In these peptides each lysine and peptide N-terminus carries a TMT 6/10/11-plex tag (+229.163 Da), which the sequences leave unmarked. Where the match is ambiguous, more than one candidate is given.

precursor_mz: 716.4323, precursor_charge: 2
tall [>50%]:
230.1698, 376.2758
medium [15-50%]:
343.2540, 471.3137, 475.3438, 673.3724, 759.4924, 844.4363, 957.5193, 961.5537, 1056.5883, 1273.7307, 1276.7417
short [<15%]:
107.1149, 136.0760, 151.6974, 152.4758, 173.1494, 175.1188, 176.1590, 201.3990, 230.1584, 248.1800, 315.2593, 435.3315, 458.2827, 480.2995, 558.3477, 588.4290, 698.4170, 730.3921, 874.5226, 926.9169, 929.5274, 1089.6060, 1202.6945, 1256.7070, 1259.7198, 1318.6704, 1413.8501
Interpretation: LQSDGNIVK
Match confidence: confident, 99%
Chemical formula: C57[13C]8H112N14[15N]2O19
Calculated monoisotopic mass: 1430.8499 Da
Mass error: +0.1 ppm
Cleavages seen: 8 of 8
Interpreted peaks: cleaved tag = 230.1698, a1 = 315.2593, b1 = 343.2540, y1 = 376.2758, b2 = 471.3137, y2 = 475.3438, b3 = 558.3477, y3 = 588.4290, b4 = 673.3724, b5 = 730.3921, y5 = 759.4924, b6 = 844.4363, y6 = 874.5226, a7 = 929.5274, b7 = 957.5193, y7 = 961.5537, b8 = 1056.5883, y8 = 1089.6060

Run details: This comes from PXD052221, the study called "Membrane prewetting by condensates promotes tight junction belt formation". Organism(s): Canis lupus familiaris. Sample details: strain: MDCK-II. enzyme=trypsin. Note that the instrument was Orbitrap Fusion Lumos.